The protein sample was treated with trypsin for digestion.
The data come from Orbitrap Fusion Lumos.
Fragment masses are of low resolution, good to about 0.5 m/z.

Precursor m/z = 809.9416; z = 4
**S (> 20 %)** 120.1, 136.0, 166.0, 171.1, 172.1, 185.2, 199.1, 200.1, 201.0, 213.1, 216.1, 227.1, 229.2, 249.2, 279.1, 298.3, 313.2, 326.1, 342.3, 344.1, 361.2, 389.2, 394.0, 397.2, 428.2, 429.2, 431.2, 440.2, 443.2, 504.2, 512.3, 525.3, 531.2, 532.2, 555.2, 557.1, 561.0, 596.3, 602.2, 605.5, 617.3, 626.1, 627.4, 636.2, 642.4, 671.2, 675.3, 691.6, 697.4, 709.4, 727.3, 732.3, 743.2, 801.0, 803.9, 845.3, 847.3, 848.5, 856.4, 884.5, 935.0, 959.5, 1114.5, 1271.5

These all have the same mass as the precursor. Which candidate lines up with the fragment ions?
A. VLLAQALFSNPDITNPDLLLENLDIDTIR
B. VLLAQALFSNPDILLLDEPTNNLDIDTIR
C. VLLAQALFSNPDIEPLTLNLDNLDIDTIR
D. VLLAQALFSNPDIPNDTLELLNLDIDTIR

Final answer: B, VLLAQALFSNPDILLLDEPTNNLDIDTIR. Matched b and y ions stand at 13 for A, 15 for B, 13 for C and 13 for D.

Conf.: confident
Peak assignments:
120.1 imm(F)
185.2 a2
213.1 b2
298.3 a3
326.1 b3
389.2 y3
397.2 b4
504.2 y4
525.3 b5
596.3 b6
617.3 y5
709.4 b7
732.3 y6
845.3 y7
856.4 b8
959.5 y8
1271.5 y11